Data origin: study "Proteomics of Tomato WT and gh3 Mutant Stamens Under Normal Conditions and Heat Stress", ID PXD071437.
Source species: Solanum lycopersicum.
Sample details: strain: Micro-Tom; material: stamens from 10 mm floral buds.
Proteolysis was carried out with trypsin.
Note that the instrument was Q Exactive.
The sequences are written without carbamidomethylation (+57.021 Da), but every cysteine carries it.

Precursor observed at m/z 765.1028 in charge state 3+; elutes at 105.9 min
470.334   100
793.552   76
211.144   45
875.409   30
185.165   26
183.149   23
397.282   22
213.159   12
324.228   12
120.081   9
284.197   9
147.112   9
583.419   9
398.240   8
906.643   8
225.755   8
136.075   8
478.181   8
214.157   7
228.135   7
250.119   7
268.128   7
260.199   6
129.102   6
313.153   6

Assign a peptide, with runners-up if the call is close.
LVANPGCYPTSVQLPLIPLIK
Confidence: high

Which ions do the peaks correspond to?
mz,ion
147.112,y_1+
260.199,y_2+
470.334,y_4+
583.419,y_5+
793.552,y_7+
397.282,y_7++
906.643,y_8+
213.159,b_2+
284.197,b_3+
398.240,b_4+
875.409,b_8+
129.102,y_1-H2O+
185.165,a_2+
183.149,internal LP-CO
211.144,internal LP
228.135,internal VQ
324.228,internal LPL
136.075,imm(Y)